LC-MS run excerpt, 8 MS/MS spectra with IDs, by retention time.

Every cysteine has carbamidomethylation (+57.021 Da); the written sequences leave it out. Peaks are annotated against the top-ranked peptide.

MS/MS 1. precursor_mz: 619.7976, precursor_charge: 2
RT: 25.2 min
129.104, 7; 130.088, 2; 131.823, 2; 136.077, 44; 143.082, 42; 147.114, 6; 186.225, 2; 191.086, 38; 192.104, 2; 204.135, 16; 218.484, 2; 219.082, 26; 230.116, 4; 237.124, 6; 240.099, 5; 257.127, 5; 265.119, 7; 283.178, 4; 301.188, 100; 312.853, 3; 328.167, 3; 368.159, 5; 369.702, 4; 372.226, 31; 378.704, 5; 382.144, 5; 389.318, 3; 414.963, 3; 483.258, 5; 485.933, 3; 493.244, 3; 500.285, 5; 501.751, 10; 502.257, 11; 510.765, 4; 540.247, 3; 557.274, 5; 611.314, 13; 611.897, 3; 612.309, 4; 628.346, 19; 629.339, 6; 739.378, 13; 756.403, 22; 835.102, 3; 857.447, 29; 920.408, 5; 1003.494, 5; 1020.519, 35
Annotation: 129.104 -> y1-H2O, 130.088 -> y1-NH3, 136.077 -> immonium Y, 147.114 -> y1, 191.086 -> a2, 204.135 -> y2, 219.082 -> b2, 230.116 -> int TQ, 237.124 -> int YT-CO, 257.127 -> int QQ, 265.119 -> int YT, 283.178 -> y3-H2O, 301.188 -> y3, 372.226 -> y4, 378.704 -> y7^2, 382.144 -> b3, 483.258 -> y5-NH3, 500.285 -> y5, 501.751 -> y9-H2O^2, 502.257 -> y9-H2O^2+i, 510.765 -> y9^2, 611.314 -> y6-NH3, 628.346 -> y6, 739.378 -> y7-NH3, 756.403 -> y7, 857.447 -> y8, 920.408 -> b8-H2O, 1003.494 -> y9-NH3, 1020.519 -> y9
Putative IDs:
1) SMYTQQQAPGK, probability 99%
Chemical formula: C52H83N15O18S | From protein: Apoptosis-stimulating of p53 protein 2 (TP53BP2, Q13625) | Position in protein: 611-621 | Protein's organism: Homo sapiens | Order not fixed by the main ion series: S1-M2

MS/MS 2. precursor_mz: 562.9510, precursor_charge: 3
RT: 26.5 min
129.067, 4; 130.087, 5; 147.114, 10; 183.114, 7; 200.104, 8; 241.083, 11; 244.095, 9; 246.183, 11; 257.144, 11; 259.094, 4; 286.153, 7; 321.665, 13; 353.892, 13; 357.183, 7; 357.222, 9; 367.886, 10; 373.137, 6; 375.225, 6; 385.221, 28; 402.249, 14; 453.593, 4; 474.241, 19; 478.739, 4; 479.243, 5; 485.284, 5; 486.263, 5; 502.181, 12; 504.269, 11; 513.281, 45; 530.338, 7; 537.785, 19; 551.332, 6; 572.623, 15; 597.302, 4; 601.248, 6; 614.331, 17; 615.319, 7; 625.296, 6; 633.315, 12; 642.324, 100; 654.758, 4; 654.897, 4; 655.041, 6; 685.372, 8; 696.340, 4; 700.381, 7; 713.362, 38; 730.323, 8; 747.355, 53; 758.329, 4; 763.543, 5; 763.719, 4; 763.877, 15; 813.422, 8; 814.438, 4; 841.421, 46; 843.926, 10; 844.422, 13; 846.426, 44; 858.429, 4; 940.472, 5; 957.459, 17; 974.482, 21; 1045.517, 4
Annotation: 130.087 -> y1-NH3, 147.114 -> y1, 200.104 -> int AQ, 241.083 -> int EE-H2O, 244.095 -> int NE, 246.183 -> y2, 257.144 -> b4^2, 259.094 -> int EE, 286.153 -> b2, 321.665 -> b5^2, 357.183 -> b6^2, 357.222 -> a3, 373.137 -> int NEE, 375.225 -> y3, 385.221 -> b3, 478.739 -> y8-H2O^2, 485.284 -> a4, 486.263 -> y4-H2O, 502.181 -> int NEEE, 504.269 -> y4, 513.281 -> b4, 614.331 -> a5, 625.296 -> b5-NH3, 633.315 -> y5, 642.324 -> b5, 696.340 -> b6-NH3, 713.362 -> b6, 730.323 -> y6-NH3, 747.355 -> y6, 813.422 -> a7, 841.421 -> b7, 843.926 -> precursor^2, 844.422 -> precursor^2+i, 846.426 -> y7, 957.459 -> y8-NH3, 974.482 -> y8, 1045.517 -> y9
Putative IDs:
1) REVQEAQVNEEEVK, probability 99%
Chemical formula: C69H115N21O28 | From protein: Ras association domain-containing protein 8 (RASSF8, Q8NHQ8) | Position in protein: 279-292 | Protein's organism: Homo sapiens | Order not fixed by the main ion series: R1-E2

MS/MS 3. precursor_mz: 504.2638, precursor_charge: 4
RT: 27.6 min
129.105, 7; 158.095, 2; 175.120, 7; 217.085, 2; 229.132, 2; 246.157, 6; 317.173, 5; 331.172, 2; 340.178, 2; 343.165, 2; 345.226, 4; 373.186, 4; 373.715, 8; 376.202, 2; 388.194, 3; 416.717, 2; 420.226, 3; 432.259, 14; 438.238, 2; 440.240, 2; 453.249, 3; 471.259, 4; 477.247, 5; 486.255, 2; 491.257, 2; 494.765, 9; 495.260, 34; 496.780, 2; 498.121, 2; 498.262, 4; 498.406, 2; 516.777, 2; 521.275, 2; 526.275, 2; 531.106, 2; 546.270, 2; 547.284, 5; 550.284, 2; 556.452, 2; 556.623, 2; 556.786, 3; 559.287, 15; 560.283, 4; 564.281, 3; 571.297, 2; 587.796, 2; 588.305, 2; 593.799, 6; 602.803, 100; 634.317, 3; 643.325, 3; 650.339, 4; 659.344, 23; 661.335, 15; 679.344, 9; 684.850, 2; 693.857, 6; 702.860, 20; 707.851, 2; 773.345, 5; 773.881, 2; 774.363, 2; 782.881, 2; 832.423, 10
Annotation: 158.095 -> y1-NH3, 175.120 -> y1, 217.085 -> int SE, 229.132 -> y2-NH3, 246.157 -> y2, 343.165 -> int TGPS, 345.226 -> y3, 373.186 -> int SER, 416.717 -> y8^2, 432.259 -> y4, 440.240 -> b8-H2O^2, 486.255 -> y9-NH3^2, 494.765 -> y9^2, 547.284 -> y5, 550.284 -> y10-H2O^2, 559.287 -> y10^2, 593.799 -> y11-H2O^2, 602.803 -> y11^2, 634.317 -> y6, 650.339 -> y12-H2O^2, 659.344 -> y12^2, 693.857 -> y13-H2O^2, 702.860 -> y13^2, 832.423 -> y8
Putative IDs:
1) (+42.01)-RRTGPSLSERPTSDSVAR, probability 90%
Chemical formula: C81H140N30O30 | From protein: Ras association domain-containing protein 8 (RASSF8, Q8NHQ8) | Position in protein: 78-95 | Protein's organism: Homo sapiens | Order not fixed by the main ion series: R1-P5, P11-T12

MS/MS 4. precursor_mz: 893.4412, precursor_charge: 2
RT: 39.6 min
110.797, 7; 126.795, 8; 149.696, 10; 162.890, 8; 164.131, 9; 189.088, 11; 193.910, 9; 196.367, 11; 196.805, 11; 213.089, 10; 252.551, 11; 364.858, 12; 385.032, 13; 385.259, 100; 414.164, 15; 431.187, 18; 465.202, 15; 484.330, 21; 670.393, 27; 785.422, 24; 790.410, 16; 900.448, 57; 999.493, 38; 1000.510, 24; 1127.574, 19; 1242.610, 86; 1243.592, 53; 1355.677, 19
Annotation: 189.088 -> b2, 385.259 -> y3, 414.164 -> b5-NH3, 431.187 -> b5, 484.330 -> y4, 670.393 -> y6, 785.422 -> y7, 900.448 -> y8, 1127.574 -> y10, 1242.610 -> y11, 1355.677 -> y12
Putative IDs:
1) STGNALDQVDDGEVPLR, probability 99%
Chemical formula: C73H120N22O30 | From protein: Apoptosis-stimulating of p53 protein 2 (TP53BP2, Q13625) | Position in protein: 432-448 | Protein's organism: Homo sapiens | Order not fixed by the main ion series: S1-T2, G3-A5, Q8-V9, G12-E13, P15-R17

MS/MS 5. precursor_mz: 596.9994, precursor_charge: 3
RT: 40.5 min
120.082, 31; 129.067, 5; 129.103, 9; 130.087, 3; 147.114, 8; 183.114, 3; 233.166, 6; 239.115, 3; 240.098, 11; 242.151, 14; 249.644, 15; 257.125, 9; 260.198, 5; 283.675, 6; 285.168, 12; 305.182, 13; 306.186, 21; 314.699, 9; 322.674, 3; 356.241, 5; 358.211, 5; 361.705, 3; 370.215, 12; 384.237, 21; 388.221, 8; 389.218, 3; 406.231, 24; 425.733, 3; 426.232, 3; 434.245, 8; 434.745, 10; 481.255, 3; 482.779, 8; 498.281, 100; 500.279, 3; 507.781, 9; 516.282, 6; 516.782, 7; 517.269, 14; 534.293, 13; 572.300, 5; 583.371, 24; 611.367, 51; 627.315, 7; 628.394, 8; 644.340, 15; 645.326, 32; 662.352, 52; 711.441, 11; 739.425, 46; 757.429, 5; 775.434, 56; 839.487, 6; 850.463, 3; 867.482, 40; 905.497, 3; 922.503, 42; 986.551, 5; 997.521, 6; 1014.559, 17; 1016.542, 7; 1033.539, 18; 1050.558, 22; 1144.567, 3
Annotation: 120.082 -> immonium F, 129.103 -> y1-H2O, 130.087 -> y1-NH3, 147.114 -> y1, 242.151 -> int LQ, 249.644 -> b4^2, 257.125 -> int QQ, 285.168 -> b2, 305.182 -> y3, 306.186 -> b5^2, 322.674 -> y6-H2O^2, 356.241 -> a3, 361.705 -> b6-NH3^2, 370.215 -> b6^2, 384.237 -> b3, 388.221 -> y7^2, 389.218 -> int QFI, 406.231 -> y4, 425.733 -> b7-NH3^2, 434.245 -> b7^2, 481.255 -> b4-NH3, 498.281 -> b4, 507.781 -> b8^2, 516.282 -> y5-H2O, 516.782 -> y9-H2O^2, 517.269 -> y5-NH3, 534.293 -> y5, 583.371 -> a5, 611.367 -> b5, 644.340 -> y6-H2O, 645.326 -> y6-NH3, 662.352 -> y6, 739.425 -> b6, 757.429 -> y7-H2O, 775.434 -> y7, 839.487 -> a7, 850.463 -> b7-NH3, 867.482 -> b7, 922.503 -> y8, 986.551 -> a8, 997.521 -> b8-NH3, 1014.559 -> b8, 1033.539 -> y9-NH3, 1050.558 -> y9
Putative IDs:
1) RQVNLQQFIQQTGTK, probability 99%
Chemical formula: C77H129N25O24 | From protein: Ras association domain-containing protein 8 (RASSF8, Q8NHQ8) | Position in protein: 345-359 | Protein's organism: Homo sapiens | Order not fixed by the main ion series: R1-Q2, G13-T14

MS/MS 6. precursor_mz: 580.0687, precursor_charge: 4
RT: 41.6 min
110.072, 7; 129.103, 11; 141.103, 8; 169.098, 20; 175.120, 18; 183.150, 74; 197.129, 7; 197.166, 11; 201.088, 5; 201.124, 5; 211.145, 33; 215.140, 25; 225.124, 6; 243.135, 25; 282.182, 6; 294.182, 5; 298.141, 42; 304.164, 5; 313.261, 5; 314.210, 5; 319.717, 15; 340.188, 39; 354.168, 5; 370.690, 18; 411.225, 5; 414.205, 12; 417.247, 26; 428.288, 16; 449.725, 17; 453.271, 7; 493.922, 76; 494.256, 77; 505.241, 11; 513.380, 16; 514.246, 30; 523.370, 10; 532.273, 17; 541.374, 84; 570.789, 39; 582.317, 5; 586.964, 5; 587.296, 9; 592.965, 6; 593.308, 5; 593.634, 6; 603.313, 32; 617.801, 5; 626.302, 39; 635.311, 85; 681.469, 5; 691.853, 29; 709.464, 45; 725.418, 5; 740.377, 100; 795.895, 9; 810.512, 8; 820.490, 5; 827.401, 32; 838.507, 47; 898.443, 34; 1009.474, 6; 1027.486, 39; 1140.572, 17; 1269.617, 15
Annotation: 110.072 -> immonium H, 141.103 -> int PA-CO, 169.098 -> int PA, 175.120 -> y1, 201.088 -> int AE, 201.124 -> int VT, 211.145 -> b2-NH3, 215.140 -> int IE-CO, 225.124 -> int IE-H2O, 243.135 -> int IE, 282.182 -> int LPA, 298.141 -> int PAE, 304.164 -> y2, 314.210 -> int TVL, 319.717 -> b6^2, 340.188 -> int EPI, 370.690 -> y6^2, 411.225 -> int LPAE, 414.205 -> y7^2, 417.247 -> y3, 428.288 -> b4, 449.725 -> y8^2, 453.271 -> int PIEI, 493.922 -> y13^3, 494.256 -> y13^3+i, 505.241 -> y9-H2O^2, 513.380 -> a5, 514.246 -> y9^2, 532.273 -> y4, 541.374 -> b5, 570.789 -> y10^2, 582.317 -> int PIEIE, 592.965 -> y16^3, 603.313 -> y5, 626.302 -> y11-H2O^2, 635.311 -> y11^2, 681.469 -> a7, 691.853 -> y12^2, 709.464 -> b7, 740.377 -> y6, 795.895 -> y14-H2O^2, 810.512 -> a8, 820.490 -> b8-H2O, 827.401 -> y7, 838.507 -> b8, 898.443 -> y8, 1009.474 -> y9-H2O, 1027.486 -> y9, 1140.572 -> y10, 1269.617 -> y11
Putative IDs:
1) KVTVLPAEPIEIEASHADIER, probability 99%
Chemical formula: C102H169N27O34 | From protein: Ras association domain-containing protein 8 (RASSF8, Q8NHQ8) | Position in protein: 359-379 | Protein's organism: Homo sapiens | Order not fixed by the main ion series: K1-V4

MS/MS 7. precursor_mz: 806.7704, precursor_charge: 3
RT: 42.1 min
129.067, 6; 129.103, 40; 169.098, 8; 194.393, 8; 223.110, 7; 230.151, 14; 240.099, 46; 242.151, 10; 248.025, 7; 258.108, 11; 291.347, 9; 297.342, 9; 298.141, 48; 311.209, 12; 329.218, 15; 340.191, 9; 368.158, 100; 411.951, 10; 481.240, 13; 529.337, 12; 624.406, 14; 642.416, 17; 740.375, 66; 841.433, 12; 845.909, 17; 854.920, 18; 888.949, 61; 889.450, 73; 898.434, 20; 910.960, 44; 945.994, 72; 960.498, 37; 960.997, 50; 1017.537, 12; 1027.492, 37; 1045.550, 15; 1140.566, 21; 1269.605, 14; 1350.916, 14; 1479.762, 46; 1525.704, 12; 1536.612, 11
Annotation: 230.151 -> b2, 298.141 -> int PAE, 311.209 -> b3-H2O, 329.218 -> b3, 340.191 -> int EPI, 529.337 -> b5, 624.406 -> b6-H2O, 642.416 -> b6, 740.375 -> y6, 888.949 -> y16^2, 889.450 -> y16^2+i, 898.434 -> y8, 1027.492 -> y9, 1045.550 -> y19^2, 1140.566 -> y10, 1269.605 -> y11, 1479.762 -> y13
Putative IDs:
1) TKVTVLPAEPIEIEASHADIER, probability 90%
Chemical formula: C106H176N28O36 | From protein: Ras association domain-containing protein 8 (RASSF8, Q8NHQ8) | Position in protein: 358-379 | Protein's organism: Homo sapiens | Order not fixed by the main ion series: T1-K2, T4-V5, P7-E9, P10-I11, A15-S16, H17-R22

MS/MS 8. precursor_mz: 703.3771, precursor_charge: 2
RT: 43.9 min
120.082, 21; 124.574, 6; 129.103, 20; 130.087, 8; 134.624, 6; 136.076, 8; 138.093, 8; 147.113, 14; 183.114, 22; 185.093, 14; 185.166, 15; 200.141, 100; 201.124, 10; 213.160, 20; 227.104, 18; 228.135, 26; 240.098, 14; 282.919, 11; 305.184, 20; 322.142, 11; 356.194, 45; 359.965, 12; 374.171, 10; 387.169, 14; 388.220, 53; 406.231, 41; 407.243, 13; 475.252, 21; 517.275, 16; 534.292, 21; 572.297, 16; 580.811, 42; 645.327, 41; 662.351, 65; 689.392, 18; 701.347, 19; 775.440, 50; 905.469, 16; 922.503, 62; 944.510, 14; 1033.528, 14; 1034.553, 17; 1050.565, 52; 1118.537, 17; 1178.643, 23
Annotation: 120.082 -> immonium F, 129.103 -> y1-H2O, 130.087 -> y1-NH3, 147.113 -> y1, 200.141 -> a2, 228.135 -> b2, 305.184 -> y3, 356.194 -> b3, 388.220 -> y7^2, 406.231 -> y4, 517.275 -> y9-NH3^2, 534.292 -> y5, 580.811 -> y10-H2O^2, 645.327 -> y6-NH3, 662.351 -> y6, 775.440 -> y7, 905.469 -> y8-NH3, 922.503 -> y8, 1033.528 -> y9-NH3, 1050.565 -> y9
Putative IDs:
1) NLQQFIQQTGTK, probability 99%
Chemical formula: C61H100N18O20 | From protein: Ras association domain-containing protein 8 (RASSF8, Q8NHQ8) | Position in protein: 348-359 | Protein's organism: Homo sapiens | Order not fixed by the main ion series: N1-L2, G10-T11

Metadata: The sample was sourced from Homo sapiens. The fragments were produced by HCD.